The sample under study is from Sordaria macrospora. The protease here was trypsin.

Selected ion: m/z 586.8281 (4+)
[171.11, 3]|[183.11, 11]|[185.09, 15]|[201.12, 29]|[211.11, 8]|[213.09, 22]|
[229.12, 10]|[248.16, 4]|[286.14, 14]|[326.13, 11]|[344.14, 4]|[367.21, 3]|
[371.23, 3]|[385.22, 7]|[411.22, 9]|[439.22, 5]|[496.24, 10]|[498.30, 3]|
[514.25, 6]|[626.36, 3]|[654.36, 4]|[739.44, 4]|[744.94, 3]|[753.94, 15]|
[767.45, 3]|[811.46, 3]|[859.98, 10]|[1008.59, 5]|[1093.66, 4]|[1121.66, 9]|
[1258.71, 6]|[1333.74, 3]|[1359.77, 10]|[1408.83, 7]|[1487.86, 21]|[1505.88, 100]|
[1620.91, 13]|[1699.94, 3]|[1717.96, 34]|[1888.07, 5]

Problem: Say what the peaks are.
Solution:
248.16,y2 +TK
385.22,y3 +H
498.30,y4 +I
626.36,y5 +Q
739.44,y6 +L
1408.83,y12
1505.88,y13 +P
1620.91,y14 +D
1717.96,y15 +P
1888.07,y17 +GI
229.12,b2 +EV
344.14,b3 +D
514.25,b5 +IG
367.21,y3-H2O
1487.86,y13-H2O
744.94,y13-NH3(2+)
1699.94,y15-H2O
211.11,b2-H2O
326.13,b3-H2O
439.22,b4-H2O
496.24,b5-H2O
201.12,a2
171.11,int IG
185.09,int PD-CO
213.09,int PD
286.14,int DIG

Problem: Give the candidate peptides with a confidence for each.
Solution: EVDIGIPDPTGRLEILQIHTK - 0.99

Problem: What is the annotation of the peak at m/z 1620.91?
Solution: That peak, m/z 1620.91, is y14: the last 14 residues (DPTGRLEILQIHTK), charge 1+.

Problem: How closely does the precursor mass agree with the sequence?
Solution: By calculation the m/z is 586.8272, which means an error of +1.5 ppm.

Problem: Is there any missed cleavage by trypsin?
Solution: Number missed: 1, directly after R12.